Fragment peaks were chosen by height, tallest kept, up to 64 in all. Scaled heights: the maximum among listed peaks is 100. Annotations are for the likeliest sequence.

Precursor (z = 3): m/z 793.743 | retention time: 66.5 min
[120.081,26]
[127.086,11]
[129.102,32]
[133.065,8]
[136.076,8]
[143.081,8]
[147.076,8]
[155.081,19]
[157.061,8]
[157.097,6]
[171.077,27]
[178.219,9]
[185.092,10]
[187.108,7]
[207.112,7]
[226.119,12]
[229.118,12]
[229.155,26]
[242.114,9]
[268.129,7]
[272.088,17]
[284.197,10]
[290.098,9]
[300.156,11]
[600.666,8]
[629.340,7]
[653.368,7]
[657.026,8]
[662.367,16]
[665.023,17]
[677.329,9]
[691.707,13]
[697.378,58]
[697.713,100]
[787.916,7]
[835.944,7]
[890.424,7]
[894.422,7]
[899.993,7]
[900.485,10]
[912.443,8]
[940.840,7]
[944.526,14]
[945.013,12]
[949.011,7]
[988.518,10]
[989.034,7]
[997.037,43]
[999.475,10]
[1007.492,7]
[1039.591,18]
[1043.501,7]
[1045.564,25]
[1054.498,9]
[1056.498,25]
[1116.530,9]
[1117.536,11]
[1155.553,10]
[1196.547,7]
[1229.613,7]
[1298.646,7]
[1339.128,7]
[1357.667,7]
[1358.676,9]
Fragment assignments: y17++ = 997.037, y18++ +P = 1045.564, y18+++ = 697.378, b3 +SSD = 290.098, y2-H2O = 187.108, y17-NH3++ = 988.518, b2-H2O = 157.061, b3-H2O = 272.088, b10-H2O = 1054.498, a2 = 147.076, imm. F = 120.081, y18+++ isotope = 697.713
Top candidate: SSDPPFEVRGANQWIKFKSVS (confidence 0.60)
Observed mass: 2378.207 Da

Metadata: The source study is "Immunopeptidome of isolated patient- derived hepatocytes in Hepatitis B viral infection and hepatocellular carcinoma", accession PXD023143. The analysed material came from Homo sapiens. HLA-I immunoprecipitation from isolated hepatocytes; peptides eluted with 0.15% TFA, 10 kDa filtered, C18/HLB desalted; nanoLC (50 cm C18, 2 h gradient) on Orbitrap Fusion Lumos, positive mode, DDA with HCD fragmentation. Sample details: extract: HLA-I bound peptides (immunoprecipitation). Digestion protocol: none (no protease). Mass spectrometer: Orbitrap Fusion Lumos. Fragmentation method: HCD.